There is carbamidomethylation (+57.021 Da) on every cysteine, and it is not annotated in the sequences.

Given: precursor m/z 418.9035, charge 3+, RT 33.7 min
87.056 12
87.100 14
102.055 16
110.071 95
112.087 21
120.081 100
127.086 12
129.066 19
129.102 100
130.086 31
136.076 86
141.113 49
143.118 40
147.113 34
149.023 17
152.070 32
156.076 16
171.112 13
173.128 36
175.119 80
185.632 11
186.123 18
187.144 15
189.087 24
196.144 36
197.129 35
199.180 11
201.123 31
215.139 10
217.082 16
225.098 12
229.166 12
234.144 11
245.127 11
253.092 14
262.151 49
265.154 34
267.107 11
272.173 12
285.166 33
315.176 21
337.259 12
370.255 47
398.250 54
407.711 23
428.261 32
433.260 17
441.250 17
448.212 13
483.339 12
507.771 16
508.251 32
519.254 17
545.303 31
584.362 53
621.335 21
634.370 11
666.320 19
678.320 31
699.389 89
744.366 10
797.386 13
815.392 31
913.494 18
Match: RQILPFEHSK [99%]
Elemental formula: C57H91N17O15 | Precursor mass error: +0.5 ppm | Backbone bonds with an ion: 5 of 9 | Observed mass: 1253.689 Da | Order taken from the database: R1-Q2, P5-H8
Fragment assignments:
ion	m/z
y1	147.113
y2	234.144
y6	744.366
b2	285.166
b3	398.250
y1-H2O	129.102
y1-NH3	130.086
a3	370.255
immonium E	102.055
immonium H	110.071
immonium R-NH3	112.087
immonium F	120.081

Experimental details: The sample derives from Schistosoma mansoni. Sample details: material: male head; time: adult, 45 days after mouse infection; sex: male. Cleaved with trypsin.